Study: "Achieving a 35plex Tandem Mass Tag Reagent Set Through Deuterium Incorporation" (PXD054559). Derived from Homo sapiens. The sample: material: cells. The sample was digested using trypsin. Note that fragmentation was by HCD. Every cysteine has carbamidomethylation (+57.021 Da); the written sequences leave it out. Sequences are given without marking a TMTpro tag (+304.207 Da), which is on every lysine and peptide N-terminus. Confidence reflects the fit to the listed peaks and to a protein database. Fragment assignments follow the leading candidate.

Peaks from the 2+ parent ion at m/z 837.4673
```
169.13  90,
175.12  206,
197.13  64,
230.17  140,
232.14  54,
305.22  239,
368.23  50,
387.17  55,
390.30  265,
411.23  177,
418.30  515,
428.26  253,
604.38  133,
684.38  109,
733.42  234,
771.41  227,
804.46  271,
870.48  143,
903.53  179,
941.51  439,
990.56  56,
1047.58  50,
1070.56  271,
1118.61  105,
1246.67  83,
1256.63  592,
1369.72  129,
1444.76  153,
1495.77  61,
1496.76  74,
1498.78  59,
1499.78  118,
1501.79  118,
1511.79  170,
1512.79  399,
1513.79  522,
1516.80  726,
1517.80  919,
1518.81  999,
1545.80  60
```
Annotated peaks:
  175.12 y1
  232.14 y2
  428.26 y4
  684.38 y7
  771.41 y8
  870.48 y9
  941.51 y10
  1070.56 y11
  1256.63 y12
  418.30 b1
  604.38 b2
  733.42 b3
  804.46 b4
  903.53 b5
  990.56 b6
  1047.58 b7
  1118.61 b8
  1246.67 b9
  411.23 y4-NH3
  390.30 a1
  169.13 int(PV-CO)
  197.13 int(PV)
  387.17 int(WEA)
  305.22 tag ion
Suggested sequence: LWEAVSGAQPVGR - 99%
Modified residues: only the fixed ones
Chemical formula: C69[13C]7H121N19[15N]2O21
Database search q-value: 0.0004
Protein: Zinc finger protein 346 (ZNF346, Q9UL40)
Position in protein: 44-56
Measured neutral mass: 1672.920 Da
Order not fixed by the main ion series: P10-V11